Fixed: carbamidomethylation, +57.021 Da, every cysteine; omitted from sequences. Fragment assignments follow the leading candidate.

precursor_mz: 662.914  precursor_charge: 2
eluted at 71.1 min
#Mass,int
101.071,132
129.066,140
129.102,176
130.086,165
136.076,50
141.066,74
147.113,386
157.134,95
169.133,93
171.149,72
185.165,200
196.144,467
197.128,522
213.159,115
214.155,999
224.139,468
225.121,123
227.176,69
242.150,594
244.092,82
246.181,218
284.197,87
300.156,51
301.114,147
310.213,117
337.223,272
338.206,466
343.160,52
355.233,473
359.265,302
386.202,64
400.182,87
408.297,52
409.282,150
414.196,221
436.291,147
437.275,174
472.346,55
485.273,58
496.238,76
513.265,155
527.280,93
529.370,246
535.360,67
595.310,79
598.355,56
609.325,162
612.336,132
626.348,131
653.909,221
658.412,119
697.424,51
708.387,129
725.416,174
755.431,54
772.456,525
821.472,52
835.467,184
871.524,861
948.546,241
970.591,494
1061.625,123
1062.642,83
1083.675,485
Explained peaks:
  101.071 a1
  129.102 y1-H2O
  130.086 y1-NH3
  147.113 y1
  185.165 internal LV-CO
  213.159 internal LV
  214.155 a2
  224.139 b2-H2O
  225.121 b2-NH3
  227.176 internal LL
  242.150 b2
  244.092 internal NE
  246.181 y2
  284.197 internal GIL
  300.156 internal EGI
  301.114 internal NEG
  337.223 b3-H2O
  338.206 b3-NH3
  343.160 internal VNE
  355.233 b3
  359.265 y3
  400.182 internal VNEG
  414.196 internal NEGI
  436.291 b4-H2O
  437.275 b4-NH3
  472.346 y4
  529.370 y5
  535.360 b5-H2O
  653.909 p-H2O^2
  658.412 y6
  755.431 y7-NH3
  772.456 y7
  835.467 b8-H2O
  871.524 y8
  948.546 b9-H2O
  970.591 y9
  1061.625 b10-H2O
  1083.675 y10
First choice: QLLVVNEGILVK (99%)
Chemical formula: C61H109N15O17 | Monoisotopic mass: 1323.8126 Da | Backbone bonds with an ion: 10 of 11 | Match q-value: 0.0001

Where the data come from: The origin of the sample is Dreissena polymorpha. The proteins underwent trypsin digestion. The measurements were made on Q Exactive HF.